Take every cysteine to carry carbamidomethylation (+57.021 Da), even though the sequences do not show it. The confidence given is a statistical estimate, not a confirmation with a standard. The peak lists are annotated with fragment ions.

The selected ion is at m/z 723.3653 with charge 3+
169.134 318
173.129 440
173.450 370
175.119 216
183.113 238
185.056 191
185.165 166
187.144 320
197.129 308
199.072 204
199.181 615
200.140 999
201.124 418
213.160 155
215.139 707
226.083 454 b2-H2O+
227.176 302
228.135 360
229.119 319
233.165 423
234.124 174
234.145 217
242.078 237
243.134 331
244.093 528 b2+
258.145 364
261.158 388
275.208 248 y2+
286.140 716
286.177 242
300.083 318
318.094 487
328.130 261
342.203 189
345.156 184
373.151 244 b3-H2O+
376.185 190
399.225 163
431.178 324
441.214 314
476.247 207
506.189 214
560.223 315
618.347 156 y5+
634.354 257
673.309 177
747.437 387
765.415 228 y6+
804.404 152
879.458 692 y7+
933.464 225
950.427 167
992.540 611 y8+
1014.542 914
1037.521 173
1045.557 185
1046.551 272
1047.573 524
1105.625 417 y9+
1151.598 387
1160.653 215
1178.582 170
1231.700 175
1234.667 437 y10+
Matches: {"ENFIDSDIEIINFDEVKK": 0.90}
Modified residues: none
Theoretical neutral mass: 2167.0685 Da
Precursor error: +2.6 ppm
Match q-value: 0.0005
Source protein: Uncharacterized protein (HMPREF0397_1964, D5RFH9)
Protein positions: 27-44
Taxon: Fusobacterium nucleatum

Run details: This one is from Fusobacterium nucleatum subsp. nucleatum ATCC 23726. Experimental condition: strain: ATCC 23726; material: cells; genome: NZ_CP028109.1. The digestion used trypsin. The instrument in this experiment was Orbitrap Fusion; ions were fragmented by HCD.